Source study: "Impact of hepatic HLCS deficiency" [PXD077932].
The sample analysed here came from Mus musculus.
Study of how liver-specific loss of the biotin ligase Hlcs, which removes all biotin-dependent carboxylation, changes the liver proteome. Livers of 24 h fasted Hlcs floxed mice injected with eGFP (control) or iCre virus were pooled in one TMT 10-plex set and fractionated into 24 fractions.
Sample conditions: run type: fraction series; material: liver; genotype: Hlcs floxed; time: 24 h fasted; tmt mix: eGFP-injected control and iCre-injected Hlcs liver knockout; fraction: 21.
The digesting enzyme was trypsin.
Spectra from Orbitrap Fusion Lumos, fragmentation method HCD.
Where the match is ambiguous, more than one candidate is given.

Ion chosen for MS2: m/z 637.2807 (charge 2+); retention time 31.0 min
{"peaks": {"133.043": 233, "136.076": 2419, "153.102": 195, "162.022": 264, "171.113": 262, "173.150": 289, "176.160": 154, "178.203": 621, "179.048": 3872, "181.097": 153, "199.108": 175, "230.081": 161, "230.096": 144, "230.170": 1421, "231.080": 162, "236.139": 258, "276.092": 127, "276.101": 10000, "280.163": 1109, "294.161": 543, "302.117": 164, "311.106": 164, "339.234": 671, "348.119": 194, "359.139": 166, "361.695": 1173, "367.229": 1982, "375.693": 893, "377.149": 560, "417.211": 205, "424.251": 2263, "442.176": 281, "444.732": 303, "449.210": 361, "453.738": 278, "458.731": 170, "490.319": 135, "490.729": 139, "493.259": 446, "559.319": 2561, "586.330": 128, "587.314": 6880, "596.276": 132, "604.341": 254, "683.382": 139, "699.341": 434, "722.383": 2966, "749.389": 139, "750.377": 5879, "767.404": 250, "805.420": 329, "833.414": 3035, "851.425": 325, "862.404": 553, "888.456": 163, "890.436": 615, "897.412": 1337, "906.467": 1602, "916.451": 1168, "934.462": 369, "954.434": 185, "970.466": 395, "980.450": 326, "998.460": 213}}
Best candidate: [TMT6plex]-HGYYM[Oxidation]TPC[Carbamidomethyl]
ID confidence: 99%
Modified residues: a TMT 6/10/11-plex tag on the N-terminus, oxidation on M5 and carbamidomethylation on C8
Elemental formula: C53[13C]4H81N12[15N]O16S2
Precursor mass error: -0.1 ppm
Share of listed intensity explained: 78%
Cleavages seen: 7 of 7
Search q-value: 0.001
Protein match: 4-trimethylaminobutyraldehyde dehydrogenase (Aldh9a1, Q9JLJ2)
Protein positions: 369-376
Species: Mus musculus
Observed mass: 1272.547 Da
Labelled peaks:
179.048: y1
276.101: y2
377.149: y3
367.229: b1
424.251: b2
587.314: b3
750.377: b4
375.693: b4^2
897.412: b5
449.210: b5^2
998.460: b6
359.139: y3-18
833.414: b5-64
934.462: b6-64
980.450: b6-18
490.729: b6-18^2
339.234: a1
559.319: a3
722.383: a4
970.466: a6
171.113: TP-28 internal
181.097: TP-18 internal
199.108: TP internal
311.106: YM[Oxidation] internal
133.043: imm. C(cam)
136.076: imm. Y
230.170: whole tag